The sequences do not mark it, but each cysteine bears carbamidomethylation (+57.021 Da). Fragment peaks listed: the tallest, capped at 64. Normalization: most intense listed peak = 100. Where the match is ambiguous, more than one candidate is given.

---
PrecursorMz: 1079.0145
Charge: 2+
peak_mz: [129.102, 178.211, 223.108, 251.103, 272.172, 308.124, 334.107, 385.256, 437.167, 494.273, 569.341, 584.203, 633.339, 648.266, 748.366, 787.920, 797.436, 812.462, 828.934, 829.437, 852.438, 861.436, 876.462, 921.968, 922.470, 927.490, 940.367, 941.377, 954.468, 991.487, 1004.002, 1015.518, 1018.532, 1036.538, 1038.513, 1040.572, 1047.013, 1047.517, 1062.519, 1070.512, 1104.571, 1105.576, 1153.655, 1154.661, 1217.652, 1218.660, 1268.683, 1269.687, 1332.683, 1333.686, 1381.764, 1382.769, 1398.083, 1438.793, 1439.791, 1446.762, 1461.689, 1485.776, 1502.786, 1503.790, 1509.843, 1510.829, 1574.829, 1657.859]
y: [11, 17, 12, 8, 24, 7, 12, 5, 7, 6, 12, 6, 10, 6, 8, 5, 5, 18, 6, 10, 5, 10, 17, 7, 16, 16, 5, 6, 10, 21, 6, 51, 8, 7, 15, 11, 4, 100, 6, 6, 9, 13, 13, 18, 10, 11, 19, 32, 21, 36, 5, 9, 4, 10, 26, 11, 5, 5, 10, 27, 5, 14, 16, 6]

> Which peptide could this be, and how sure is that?
SYGEM[Oxidation]AGIDLIDKDM[Oxidation]TLPR
Confidence in the match: 0.99

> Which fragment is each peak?
223.11: a2+, 251.10: b2+, 272.17: y2+, 308.12: b3+, 334.11: int GEM[Oxidation], 385.26: y3+, 437.17: b4+, 569.34: y5-CH4SO+, 584.20: b5+, 633.34: y5+, 648.27: b7-CH4SO+, 748.37: y6+, 812.46: y7-CH4SO+, 876.46: y7+, 927.49: y8-CH4SO+, 940.37: b9+, 941.38: b9+ isotope, 991.49: y8+, 1040.57: y9-CH4SO+, 1047.01: precursor-CH4SO++, 1104.57: y9+, 1153.66: y10-CH4SO+, 1154.66: y10-CH4SO+ isotope, 1217.65: y10+, 1218.66: y10+ isotope, 1268.68: y11-CH4SO+, 1332.68: y11+, 1381.76: y12-CH4SO+, 1438.79: y13-CH4SO+, 1502.79: y13+, 1509.84: y14-CH4SO+

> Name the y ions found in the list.
y2, y3, y5, y6, y7, y8, y9, y10, y11 and y13.

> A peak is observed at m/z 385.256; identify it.
The ion y3+ gives the peak at m/z 385.256; it corresponds to the last 3 residues (LPR), charge 1+.